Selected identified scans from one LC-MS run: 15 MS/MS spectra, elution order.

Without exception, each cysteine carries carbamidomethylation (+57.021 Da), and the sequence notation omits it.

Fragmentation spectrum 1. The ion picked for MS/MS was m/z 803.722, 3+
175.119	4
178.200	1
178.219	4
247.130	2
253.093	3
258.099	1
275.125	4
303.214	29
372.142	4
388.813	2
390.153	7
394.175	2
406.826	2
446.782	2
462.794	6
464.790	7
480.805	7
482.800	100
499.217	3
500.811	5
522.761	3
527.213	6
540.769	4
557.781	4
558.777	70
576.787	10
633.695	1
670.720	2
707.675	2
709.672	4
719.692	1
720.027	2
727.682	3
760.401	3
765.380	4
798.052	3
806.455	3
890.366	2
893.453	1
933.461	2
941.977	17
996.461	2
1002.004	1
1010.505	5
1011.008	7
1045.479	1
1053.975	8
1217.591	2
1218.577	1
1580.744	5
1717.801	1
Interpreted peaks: 175.119: y1; 253.093: b2; 303.214: y2; 372.142: b3-18; 390.153: b3; 499.217: a4; 527.213: b4; 719.692: y18^3; 720.027: y18^3 M+1; 760.401: y13^2; 765.380: y19^3; 798.052: prec-17^3; 806.455: y7; 890.366: b7; 893.453: y15^2; 933.461: y16-17^2; 941.977: y16^2; 996.461: b17^2; 1010.505: y17^2; 1011.008: y17^2 M+1; 1053.975: b18^2
Candidate sequences:
1. DHHHPHEPHEHGRPPPPDKR: good
Modified residues: none
Elemental formula: C104H149N39O29
Organism: Macaca mulatta

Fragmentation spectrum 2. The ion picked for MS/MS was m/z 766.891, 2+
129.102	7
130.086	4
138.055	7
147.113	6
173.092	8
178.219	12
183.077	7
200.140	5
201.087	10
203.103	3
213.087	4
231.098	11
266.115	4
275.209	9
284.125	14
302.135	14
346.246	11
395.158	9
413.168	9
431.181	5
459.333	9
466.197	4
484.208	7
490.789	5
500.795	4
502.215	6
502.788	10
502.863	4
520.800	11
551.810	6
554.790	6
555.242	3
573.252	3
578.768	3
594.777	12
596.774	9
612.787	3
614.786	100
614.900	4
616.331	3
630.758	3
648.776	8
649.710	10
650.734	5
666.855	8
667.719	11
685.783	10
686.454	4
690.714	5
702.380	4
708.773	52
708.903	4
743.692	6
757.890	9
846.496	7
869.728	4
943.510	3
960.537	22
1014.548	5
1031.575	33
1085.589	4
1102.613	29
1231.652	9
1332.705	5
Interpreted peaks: 129.102: y1-18; 130.086: y1-17; 147.113: y1; 173.092: a2; 183.077: b2-18; 200.140: int(AK); 201.087: b2; 203.103: int(TE-28); 213.087: int(TE-18); 231.098: int(TE); 275.209: y2; 284.125: b3-18; 302.135: b3; 346.246: y3; 413.168: b4-18; 431.181: b4; 459.333: y4; 484.208: b5-18; 502.215: b5; 551.810: y10^2; 555.242: b6-18; 573.252: b6; 616.331: y11^2; 666.855: y12^2; 686.454: y6; 702.380: y13^2; 757.890: prec-18^2; 846.496: y7; 943.510: y8-17; 960.537: y8; 1014.548: y9-17; 1031.575: y9; 1085.589: y10-17; 1102.613: y10; 1231.652: y11; 1332.705: y12
Candidate sequences:
1. EATEAANCNLLAKK: firm
Modified residues: only the fixed ones
Elemental formula: C63H109N19O23S

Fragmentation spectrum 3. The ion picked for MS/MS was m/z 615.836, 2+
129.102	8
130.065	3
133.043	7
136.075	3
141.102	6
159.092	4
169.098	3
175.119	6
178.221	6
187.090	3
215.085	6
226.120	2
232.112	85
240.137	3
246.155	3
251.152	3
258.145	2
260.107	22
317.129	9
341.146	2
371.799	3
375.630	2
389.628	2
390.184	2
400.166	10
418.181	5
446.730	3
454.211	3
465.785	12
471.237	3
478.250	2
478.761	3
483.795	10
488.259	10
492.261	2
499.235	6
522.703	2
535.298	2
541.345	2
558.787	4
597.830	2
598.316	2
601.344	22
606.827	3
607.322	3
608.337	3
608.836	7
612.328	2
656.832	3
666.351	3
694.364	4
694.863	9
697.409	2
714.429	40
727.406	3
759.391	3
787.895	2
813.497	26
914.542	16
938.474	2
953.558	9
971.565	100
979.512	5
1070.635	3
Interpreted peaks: 133.043: a1; 175.119: y1; 232.112: a2; 240.137: int(VGT-18); 246.155: y2; 258.145: int(VGT); 260.107: b2; 317.129: b3; 390.184: a4; 400.166: b4-18; 418.181: b4; 471.237: y4-17; 488.259: y4; 499.235: b5-18; 601.344: y5; 606.827: prec-18^2; 607.322: prec-17^2; 714.429: y6; 813.497: y7; 914.542: y8; 953.558: y9-18; 971.565: y9; 1070.635: y10
Candidate sequences:
1. CVGTVILNQAR: firm
Modified residues: only the fixed ones
Elemental formula: C51H91N17O16S

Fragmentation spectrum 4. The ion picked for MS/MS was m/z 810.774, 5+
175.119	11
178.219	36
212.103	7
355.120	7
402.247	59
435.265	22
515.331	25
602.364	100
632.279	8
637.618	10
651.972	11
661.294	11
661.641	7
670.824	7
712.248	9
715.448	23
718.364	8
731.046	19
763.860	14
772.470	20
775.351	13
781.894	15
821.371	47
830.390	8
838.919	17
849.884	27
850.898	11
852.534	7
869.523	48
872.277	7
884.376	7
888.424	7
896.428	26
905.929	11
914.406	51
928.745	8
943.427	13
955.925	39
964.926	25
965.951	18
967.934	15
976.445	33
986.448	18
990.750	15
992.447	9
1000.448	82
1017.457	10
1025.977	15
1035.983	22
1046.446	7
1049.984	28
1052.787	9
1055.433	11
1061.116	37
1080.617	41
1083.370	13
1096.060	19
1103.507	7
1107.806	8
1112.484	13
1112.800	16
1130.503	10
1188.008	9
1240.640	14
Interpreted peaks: 175.119: y1; 212.103: int(PN); 355.120: int(GHC); 402.247: y4; 435.265: y9^2; 515.331: y5; 602.364: y6; 670.824: b12^2; 715.448: y7; 763.860: b13^2; 772.470: y8; 781.894: y16^2; 821.371: b14^2; 838.919: y17^2; 849.884: b15^2; 869.523: y9; 896.428: y18^2; 914.406: b16^2; 955.925: b17-18^2; 964.926: b17^2; 967.934: y19-17^2; 976.445: y19^2; 990.750: b27^3; 1000.448: b18^2; 1025.977: y20^2; 1049.984: b19^2; 1061.116: b29^3; 1080.617: y11; 1103.507: y22-17^2; 1240.640: y12
Candidate sequences:
1. GSPVRQCRPNGMWDGETAVCDNGAGHCPNPGISLGAVR: firm
Modified residues: only the fixed ones
Elemental formula: C165H261N57O55S4
Organism: Macaca mulatta

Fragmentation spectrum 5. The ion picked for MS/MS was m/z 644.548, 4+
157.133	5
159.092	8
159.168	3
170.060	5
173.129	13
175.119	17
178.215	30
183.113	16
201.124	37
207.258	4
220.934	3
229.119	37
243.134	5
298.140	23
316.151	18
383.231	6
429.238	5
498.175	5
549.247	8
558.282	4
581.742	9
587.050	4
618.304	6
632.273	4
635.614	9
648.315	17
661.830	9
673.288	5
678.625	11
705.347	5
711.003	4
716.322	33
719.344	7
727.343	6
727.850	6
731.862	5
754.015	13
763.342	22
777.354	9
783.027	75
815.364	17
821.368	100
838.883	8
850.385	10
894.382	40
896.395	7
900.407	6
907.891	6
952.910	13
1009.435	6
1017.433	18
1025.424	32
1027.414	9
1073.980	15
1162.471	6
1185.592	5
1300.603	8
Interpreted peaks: 175.119: y1; 201.124: a2; 229.119: b2; 243.134: int(LE); 298.140: b3-18; 316.151: b3; 429.238: b4; 549.247: y4; 581.742: y9^2; 632.273: y10^2; 635.614: y15^3; 648.315: y5; 678.625: y16^3; 716.322: y17^3; 754.015: y18^3; 763.342: y6; 783.027: y19^3; 821.368: y20^3; 894.382: y7; 952.910: y15^2; 1017.433: y16^2; 1025.424: y8; 1073.980: y17^2
Candidate sequences:
1. IDSLLENDRQQTHMMDVMQDR: firm
Modified residues: none
Elemental formula: C103H171N33O38S3
Organism: Macaca mulatta

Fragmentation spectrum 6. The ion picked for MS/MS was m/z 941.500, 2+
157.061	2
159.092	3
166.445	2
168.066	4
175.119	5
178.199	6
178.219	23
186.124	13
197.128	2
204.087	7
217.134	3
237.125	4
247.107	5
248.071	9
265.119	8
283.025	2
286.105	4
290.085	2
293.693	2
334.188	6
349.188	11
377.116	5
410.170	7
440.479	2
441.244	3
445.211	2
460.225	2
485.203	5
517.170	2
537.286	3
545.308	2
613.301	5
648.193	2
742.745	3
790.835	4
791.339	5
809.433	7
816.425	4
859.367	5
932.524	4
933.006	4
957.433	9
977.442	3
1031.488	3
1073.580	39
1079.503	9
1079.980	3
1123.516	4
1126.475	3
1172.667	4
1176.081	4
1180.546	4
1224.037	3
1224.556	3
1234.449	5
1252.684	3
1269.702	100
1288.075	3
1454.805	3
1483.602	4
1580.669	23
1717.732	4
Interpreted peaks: 175.119: y1; 186.124: int(GK); 197.128: int(PV); 237.125: a2; 247.107: b2-18; 265.119: b2; 349.188: int(YGK); 410.170: b3-18; 460.225: int(VSLC); 485.203: b4; 537.286: y10^2; 613.301: b5; 809.433: b7; 1073.580: y10; 1172.667: y11; 1252.684: y12-17; 1269.702: y12; 1454.805: y14
Candidate sequences:
1. YTYGKPVPGLATVSLCR: good
Modified residues: only the fixed ones
Elemental formula: C85H136N22O24S
Organism: Macaca mulatta

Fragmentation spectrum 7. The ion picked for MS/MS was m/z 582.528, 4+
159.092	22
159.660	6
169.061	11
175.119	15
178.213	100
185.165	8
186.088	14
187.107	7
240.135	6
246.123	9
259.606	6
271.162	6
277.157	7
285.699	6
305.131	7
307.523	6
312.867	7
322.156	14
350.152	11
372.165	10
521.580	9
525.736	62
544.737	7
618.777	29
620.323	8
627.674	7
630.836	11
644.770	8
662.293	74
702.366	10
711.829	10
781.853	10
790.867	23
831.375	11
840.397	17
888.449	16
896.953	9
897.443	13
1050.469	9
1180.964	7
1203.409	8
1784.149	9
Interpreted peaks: 159.092: immonium W; 169.061: b2-17; 175.119: y1; 186.088: b2; 187.107: int(VS); 277.157: int(YL); 322.156: int(WY-28); 350.152: int(WY); 372.165: b3; 525.736: y9^2; 618.777: y10^2; 662.293: y11^2; 711.829: y12^2; 781.853: y14-18^2; 790.867: y14^2; 840.397: y15^2; 1050.469: y9
Candidate sequences:
1. GQWYLVGTVSWGDDCGKKDR: firm
Modified residues: only the fixed ones
Elemental formula: C102H151N29O32S
Organism: Macaca mulatta

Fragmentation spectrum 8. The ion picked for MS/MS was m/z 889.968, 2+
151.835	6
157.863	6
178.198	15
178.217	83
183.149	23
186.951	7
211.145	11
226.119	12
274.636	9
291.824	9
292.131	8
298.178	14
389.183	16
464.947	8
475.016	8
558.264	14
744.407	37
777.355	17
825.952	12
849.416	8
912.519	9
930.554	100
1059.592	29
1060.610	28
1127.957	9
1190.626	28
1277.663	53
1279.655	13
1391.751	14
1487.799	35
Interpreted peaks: 183.149: int(PL-28); 211.145: int(PL); 292.131: b3; 298.178: int(PLS); 389.183: b4; 558.264: int(PLSME); 744.407: y13^2; 825.952: y14^2; 930.554: y8; 1059.592: y9; 1190.626: y10; 1277.663: y11; 1487.799: y13
Candidate sequences:
1. GAYPLSMEPIGVRFNK: good
Modified residues: none
Elemental formula: C81H127N21O22S

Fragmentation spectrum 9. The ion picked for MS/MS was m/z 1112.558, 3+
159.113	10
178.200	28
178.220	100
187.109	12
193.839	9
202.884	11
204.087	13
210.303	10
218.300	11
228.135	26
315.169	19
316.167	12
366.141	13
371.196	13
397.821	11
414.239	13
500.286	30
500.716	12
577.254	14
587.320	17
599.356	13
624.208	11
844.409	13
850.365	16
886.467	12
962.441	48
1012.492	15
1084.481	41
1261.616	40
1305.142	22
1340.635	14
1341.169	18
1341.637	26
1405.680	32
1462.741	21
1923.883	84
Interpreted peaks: 159.113: a2; 187.109: b2; 315.169: int(SVQ); 316.167: int(PAF); 371.196: int(QLE); 414.239: b4; 500.286: int(PAFLA); 577.254: y5; 599.356: int(PAFLAV); 850.365: y7; 962.441: y16^2; 1084.481: y9; 1261.616: y22^2; 1305.142: y23^2; 1340.635: y24^2; 1923.883: y16
Candidate sequences:
1. VSVQLEASPAFLAVPVEKEQEPHCICANGR: good
Modified residues: only the fixed ones
Elemental formula: C144H231N41O46S2

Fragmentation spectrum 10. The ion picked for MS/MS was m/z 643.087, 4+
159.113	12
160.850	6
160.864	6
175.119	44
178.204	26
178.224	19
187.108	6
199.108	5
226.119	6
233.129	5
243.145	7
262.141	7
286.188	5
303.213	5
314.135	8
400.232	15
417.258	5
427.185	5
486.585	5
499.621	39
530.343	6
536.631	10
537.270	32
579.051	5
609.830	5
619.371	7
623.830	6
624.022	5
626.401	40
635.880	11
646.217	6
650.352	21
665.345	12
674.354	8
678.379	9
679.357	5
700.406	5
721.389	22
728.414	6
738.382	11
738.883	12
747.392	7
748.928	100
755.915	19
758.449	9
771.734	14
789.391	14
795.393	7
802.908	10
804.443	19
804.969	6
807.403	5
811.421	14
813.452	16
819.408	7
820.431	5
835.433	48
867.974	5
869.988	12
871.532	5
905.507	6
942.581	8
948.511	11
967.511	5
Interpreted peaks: 262.141: y2; 537.270: y4; 623.830: b11-18^2; 650.352: y5; 674.354: b12-18^2; 721.389: y6; 738.382: b13-18^2; 738.883: b13-17^2; 747.392: b13^2; 789.391: b7-18; 802.908: b14-17^2; 807.403: b7; 811.421: b14^2; 835.433: y7; 948.511: y8
Candidate sequences:
1. EAVEHLQKSELTQQLNALFQDK: good
Modified residues: none
Elemental formula: C112H181N31O38

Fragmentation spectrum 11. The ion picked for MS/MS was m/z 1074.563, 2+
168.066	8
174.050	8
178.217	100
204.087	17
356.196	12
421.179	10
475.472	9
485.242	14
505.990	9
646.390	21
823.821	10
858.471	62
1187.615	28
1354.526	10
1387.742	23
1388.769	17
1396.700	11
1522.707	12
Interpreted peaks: 356.196: b3; 485.242: b4; 646.390: y6; 858.471: y8; 1187.615: y11; 1387.742: y13
Candidate sequences:
1. NIQEYLSILTDPDGKGKEK: good
Modified residues: none
Elemental formula: C94H154N24O33

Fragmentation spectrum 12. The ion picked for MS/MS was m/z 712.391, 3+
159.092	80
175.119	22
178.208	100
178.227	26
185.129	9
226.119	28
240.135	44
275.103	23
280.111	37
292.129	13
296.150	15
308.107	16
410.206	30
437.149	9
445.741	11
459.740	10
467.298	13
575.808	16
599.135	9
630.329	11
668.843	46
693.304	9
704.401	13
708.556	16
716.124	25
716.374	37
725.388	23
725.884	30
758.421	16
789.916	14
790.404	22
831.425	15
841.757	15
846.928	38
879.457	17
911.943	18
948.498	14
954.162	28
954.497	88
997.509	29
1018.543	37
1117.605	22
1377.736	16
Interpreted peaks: 159.092: immonium W; 185.129: b2; 292.129: y2; 630.329: y5; 704.401: b6; 716.374: y12^2; 758.421: y6; 1117.605: b10; 1377.736: b12
Candidate sequences:
1. ALKYEVQGEVFIKPQLWS: good
Modified residues: none
Elemental formula: C102H155N23O27
Organism: Macaca mulatta

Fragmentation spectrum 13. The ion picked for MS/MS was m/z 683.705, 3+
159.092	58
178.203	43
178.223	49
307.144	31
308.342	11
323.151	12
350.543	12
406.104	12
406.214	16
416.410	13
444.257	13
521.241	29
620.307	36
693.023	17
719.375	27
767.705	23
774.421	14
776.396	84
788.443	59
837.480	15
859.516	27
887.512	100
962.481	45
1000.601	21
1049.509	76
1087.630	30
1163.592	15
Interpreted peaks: 159.092: immonium W; 307.144: y2; 406.214: y3; 444.257: b8^2; 521.241: y4; 620.307: y5; 719.375: y6; 776.396: y7; 788.443: b7; 859.516: a8; 887.512: b8; 962.481: y8; 1000.601: b9; 1049.509: y9; 1087.630: b10
Candidate sequences:
1. SRFIQVGVISWGVVDVCK: firm
Modified residues: only the fixed ones
Elemental formula: C93H149N25O25S

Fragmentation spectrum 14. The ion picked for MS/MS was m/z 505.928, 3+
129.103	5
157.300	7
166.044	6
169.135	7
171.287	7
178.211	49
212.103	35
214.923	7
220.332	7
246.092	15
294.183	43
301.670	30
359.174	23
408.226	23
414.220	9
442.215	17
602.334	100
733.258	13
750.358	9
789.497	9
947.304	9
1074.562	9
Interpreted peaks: 129.103: y1-18; 212.103: int(NP); 246.092: b2; 294.183: y2; 301.670: y5^2; 359.174: int(PNF); 408.226: y3; 414.220: a4; 442.215: b4; 602.334: y5; 750.358: b7-17; 1074.562: y9
Candidate sequences:
1. MNPVPDLFPPNFK: good
Modified residues: none
Elemental formula: C72H106N16O18S

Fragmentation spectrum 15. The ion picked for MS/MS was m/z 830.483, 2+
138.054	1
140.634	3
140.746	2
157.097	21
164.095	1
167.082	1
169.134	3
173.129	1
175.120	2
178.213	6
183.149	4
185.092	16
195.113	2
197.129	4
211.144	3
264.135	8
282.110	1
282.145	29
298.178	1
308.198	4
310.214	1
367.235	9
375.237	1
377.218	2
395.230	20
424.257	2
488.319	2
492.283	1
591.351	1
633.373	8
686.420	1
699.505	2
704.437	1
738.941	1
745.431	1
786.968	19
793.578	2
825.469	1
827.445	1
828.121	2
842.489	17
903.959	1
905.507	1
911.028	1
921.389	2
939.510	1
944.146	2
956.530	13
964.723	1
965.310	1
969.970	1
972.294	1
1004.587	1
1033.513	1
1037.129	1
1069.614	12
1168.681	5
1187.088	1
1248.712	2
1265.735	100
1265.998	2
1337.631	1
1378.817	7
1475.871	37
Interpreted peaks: 157.097: a2; 167.082: b2-18; 169.134: int(PV-28); 175.120: y1; 183.149: int(PL-28); 185.092: b2; 195.113: int(PP); 197.129: int(PV); 211.144: int(PL); 264.135: b3-18; 282.145: b3; 308.198: int(PPL); 310.214: int(LPV); 367.235: a4; 375.237: y3; 377.218: b4-18; 395.230: b4; 424.257: int(PVLN); 488.319: y4; 492.283: b5; 591.351: b6; 633.373: y11^2; 686.420: b7-18; 704.437: b7; 745.431: y6; 786.968: y14^2; 825.469: y7-17; 842.489: y7; 939.510: y8-17; 956.530: y8; 1069.614: y9; 1168.681: y10; 1248.712: y11-17; 1265.735: y11; 1378.817: y12; 1475.871: y13
Candidate sequences:
1. SPPLPVLNPWALLSR: firm
Modified residues: none
Elemental formula: C79H126N20O19

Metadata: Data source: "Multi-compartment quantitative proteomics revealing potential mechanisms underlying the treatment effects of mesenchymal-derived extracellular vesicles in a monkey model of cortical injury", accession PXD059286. Species: Macaca mulatta. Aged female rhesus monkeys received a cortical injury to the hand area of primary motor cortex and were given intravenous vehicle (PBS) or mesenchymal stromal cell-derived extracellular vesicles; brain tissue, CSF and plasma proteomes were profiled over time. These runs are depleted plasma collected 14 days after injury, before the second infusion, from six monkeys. Sample details: material: depleted plasma; health: cortical injury of primary motor cortex; time: 14 days after injury (before second infusion). Protease used: trypsin. Mass spectrometer: Orbitrap Fusion Lumos. Fragmentation method: HCD.